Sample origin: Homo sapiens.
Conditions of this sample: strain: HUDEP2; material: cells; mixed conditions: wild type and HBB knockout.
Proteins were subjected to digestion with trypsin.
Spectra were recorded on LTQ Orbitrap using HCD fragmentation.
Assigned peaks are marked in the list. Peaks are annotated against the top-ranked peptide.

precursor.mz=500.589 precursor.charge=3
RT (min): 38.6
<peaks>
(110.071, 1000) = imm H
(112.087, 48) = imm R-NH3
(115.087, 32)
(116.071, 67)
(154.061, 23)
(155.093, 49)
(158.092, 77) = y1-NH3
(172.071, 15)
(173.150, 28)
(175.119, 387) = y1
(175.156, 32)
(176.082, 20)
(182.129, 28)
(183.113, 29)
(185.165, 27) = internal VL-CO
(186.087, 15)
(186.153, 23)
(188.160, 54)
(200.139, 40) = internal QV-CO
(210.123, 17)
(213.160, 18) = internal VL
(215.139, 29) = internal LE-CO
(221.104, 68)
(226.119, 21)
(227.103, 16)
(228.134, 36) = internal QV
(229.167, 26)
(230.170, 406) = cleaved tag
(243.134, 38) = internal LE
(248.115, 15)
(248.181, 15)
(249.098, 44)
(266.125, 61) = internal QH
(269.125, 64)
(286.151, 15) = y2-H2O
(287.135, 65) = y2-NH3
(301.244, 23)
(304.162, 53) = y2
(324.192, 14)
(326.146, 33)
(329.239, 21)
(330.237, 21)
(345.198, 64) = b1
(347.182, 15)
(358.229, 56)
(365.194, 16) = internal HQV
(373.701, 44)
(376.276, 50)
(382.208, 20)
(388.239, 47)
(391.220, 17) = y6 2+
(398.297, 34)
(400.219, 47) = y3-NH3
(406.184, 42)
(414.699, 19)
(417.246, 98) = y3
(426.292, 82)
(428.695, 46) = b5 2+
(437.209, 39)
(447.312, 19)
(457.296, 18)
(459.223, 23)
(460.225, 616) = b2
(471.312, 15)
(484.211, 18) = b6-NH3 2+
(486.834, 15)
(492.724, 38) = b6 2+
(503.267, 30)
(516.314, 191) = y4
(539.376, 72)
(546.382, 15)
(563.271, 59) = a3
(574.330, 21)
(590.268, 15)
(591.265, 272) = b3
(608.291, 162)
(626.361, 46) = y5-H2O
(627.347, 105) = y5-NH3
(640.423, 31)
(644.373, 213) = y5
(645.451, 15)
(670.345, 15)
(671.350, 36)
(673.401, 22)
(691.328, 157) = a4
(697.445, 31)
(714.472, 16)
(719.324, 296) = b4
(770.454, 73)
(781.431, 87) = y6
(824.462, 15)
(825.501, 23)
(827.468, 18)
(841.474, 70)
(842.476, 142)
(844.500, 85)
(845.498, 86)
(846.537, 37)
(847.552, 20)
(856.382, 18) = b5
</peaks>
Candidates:
  (tmt)-DDMQHQVLER	secure, 99%
Modifications: a TMT 6/10/11-plex tag on the N-terminus; Monoisotopic mass: 1498.7401 Da; Intensity explained: 66%; Backbone bonds with an ion: 9 of 9; Protein match: Dedicator of cytokinesis protein 2 (DOCK2, Q92608); Location: 873-882; Species: Homo sapiens; Precursor neutral mass: 1498.745 Da